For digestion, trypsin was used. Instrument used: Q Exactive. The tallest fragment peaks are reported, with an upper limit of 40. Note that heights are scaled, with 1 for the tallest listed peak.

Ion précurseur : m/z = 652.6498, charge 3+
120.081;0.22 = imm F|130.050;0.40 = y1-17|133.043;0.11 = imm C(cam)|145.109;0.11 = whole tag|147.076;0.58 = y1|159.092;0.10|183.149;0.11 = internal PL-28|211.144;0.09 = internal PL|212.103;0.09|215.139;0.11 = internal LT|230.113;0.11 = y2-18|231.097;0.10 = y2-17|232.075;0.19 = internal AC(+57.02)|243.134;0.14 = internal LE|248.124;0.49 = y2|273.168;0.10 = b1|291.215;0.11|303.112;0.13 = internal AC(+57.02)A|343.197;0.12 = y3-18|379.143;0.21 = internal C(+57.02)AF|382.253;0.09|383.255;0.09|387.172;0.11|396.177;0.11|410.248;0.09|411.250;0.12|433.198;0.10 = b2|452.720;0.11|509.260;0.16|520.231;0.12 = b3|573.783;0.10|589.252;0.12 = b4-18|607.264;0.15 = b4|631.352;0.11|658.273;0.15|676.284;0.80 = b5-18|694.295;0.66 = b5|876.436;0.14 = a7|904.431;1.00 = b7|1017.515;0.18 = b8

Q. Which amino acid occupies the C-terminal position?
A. Glutamine, i.e. Q.

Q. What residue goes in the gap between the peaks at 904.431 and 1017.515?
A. The gap comes to 113.084. The residue that fits is leucine or isoleucine (L/I), residue mass 113.084.

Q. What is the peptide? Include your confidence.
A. (+144.10)-QC(+57.02)SSSPLLEAC(+57.02)AFLTQ
Confidence: almost certain

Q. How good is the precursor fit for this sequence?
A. Against the calculated m/z of 652.6490, the error is +1.3 ppm.

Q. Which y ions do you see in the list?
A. y1 and y2.

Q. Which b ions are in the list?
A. b1, b2, b3, b4, b5, b7 and b8.

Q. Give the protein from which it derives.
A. Lactotransferrin (Ltf, P08071), residues 692 to 707.